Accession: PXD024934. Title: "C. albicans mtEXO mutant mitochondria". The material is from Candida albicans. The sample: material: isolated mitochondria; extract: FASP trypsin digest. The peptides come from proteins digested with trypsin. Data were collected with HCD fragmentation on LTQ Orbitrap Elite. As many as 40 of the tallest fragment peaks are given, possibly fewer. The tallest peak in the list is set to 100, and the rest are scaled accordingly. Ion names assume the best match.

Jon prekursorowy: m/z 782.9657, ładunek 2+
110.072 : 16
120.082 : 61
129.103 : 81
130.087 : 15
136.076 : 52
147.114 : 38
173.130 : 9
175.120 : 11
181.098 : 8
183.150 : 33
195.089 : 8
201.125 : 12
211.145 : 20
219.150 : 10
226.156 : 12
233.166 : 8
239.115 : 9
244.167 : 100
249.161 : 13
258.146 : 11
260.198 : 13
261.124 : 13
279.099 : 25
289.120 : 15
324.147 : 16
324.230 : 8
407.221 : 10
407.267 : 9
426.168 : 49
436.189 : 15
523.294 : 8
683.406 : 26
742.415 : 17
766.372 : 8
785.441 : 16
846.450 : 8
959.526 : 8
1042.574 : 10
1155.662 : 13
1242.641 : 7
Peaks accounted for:
110.072 → H immonium
120.082 → F immonium
129.103 → y1-18
130.087 → y1-17
147.114 → y1
260.198 → y2
324.230 → internal-PIL
407.267 → y3
523.294 → b9(2+)
683.406 → y11(2+)
1042.574 → y8
1155.662 → y9
Interpretation: KAPILEQHQIFLK 99%
Modifications: none
Monoisotopic mass: 1563.9137 Da
Error: +2.0 ppm
Explained intensity: 36%
Cleavages seen: 7 of 12
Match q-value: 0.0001
Protein: Proteasome regulatory particle lid subunit (RPN9, A0A1D8PGA6)
Protein positions: 307-319
Species: Candida albicans
Observed mass: 1563.917 Da